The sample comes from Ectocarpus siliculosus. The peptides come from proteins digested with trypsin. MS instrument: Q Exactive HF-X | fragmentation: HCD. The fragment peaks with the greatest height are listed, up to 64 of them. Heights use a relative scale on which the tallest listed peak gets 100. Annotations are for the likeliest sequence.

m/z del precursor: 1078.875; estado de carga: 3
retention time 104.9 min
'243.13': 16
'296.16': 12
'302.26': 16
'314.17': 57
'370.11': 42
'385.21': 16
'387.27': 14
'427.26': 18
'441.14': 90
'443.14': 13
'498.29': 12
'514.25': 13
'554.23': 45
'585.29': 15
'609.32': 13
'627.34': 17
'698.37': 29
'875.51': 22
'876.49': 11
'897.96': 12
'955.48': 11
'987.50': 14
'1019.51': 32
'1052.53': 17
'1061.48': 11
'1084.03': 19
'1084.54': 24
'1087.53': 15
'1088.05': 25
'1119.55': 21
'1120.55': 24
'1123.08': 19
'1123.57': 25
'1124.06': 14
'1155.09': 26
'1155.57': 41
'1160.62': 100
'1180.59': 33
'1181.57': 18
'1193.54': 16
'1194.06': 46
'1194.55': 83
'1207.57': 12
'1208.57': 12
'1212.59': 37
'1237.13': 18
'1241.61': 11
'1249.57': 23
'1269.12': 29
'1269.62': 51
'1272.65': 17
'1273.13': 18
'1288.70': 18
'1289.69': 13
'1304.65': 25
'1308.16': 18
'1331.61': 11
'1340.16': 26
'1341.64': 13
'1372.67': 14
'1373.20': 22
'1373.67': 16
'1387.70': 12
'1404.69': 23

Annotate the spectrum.
387.27 (y3), 875.51 (y7), 1160.62 (y10), 1288.70 (y11), 897.96 (y15++), 955.48 (y16++), 1019.51 (y18++), 1084.03 (y19++), 1119.55 (y20++), 1155.09 (y21++), 1212.59 (y22++), 1269.12 (y23++), 1304.65 (y24++), 1340.16 (y25++), 1404.69 (y26++), 314.17 (b3), 427.26 (b4), 627.34 (b6), 698.37 (b7), 1180.59 (b23++), 1237.13 (y23-CH4SO++), 1272.65 (y24-CH4SO++), 1308.16 (y25-CH4SO++), 296.16 (b3-H2O), 609.32 (b6-H2O), 385.21 (internal-LEAA), 1269.62 (y23++ M+1)

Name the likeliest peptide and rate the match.
EALLEAALDAAEGADM(+15.99)LM(+15.99)VKPGMPYLDVIR - confident

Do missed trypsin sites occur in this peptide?
No site was missed.